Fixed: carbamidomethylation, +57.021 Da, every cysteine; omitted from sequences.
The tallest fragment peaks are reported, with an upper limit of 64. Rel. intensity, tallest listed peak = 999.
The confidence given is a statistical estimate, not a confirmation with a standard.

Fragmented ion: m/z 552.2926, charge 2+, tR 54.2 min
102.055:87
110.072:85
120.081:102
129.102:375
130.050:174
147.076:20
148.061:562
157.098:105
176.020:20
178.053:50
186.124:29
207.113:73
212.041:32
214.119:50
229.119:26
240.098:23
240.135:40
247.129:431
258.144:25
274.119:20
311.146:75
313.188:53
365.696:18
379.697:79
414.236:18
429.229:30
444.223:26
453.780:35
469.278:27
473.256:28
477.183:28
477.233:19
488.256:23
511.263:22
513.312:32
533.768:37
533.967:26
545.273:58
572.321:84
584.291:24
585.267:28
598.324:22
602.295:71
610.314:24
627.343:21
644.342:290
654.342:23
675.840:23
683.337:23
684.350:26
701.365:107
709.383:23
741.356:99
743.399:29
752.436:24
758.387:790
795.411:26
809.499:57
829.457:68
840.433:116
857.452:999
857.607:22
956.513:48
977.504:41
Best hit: GVEKMVNVVE - very likely, 95%
Modifications: none | Molecular formula: C47H82N12O16S | Precursor error: +1.3 ppm | Intensity explained: 75% | Backbone bonds with an ion: 7 of 9 | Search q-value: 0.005 | Source protein: Neuroendocrine convertase 1 (Pcsk1, P63239) | Position in protein: 619-628 | Organism: Mus musculus | Stretches of unproven order: G1-V2, E3-K4
Ions assigned: 102.06 [E immonium]; 129.10 [a2+]; 130.05 [y1-H2O+]; 148.06 [y1+]; 157.10 [b2+]; 186.12 [internal VN-CO]; 214.12 [internal VN]; 229.12 [y2-H2O+]; 247.13 [y2+]; 258.14 [a3+]; 313.19 [internal VNV]; 379.70 [b7++]; 414.24 [b4+]; 429.23 [b8++]; 473.26 [internal KMVN]; 488.26 [internal VEKM]; 545.27 [b5+]; 644.34 [b6+]; 741.36 [b7-NH3+]; 758.39 [b7+]; 829.46 [a8+]; 840.43 [b8-NH3+]; 857.45 [b8+]; 956.51 [b9+]

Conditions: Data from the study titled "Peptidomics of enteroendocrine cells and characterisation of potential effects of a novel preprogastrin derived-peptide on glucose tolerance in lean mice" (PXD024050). The sample derives from Mus musculus. Digestion: none; peptides measured without protease treatment. Measurements were performed with Q Exactive as the instrument.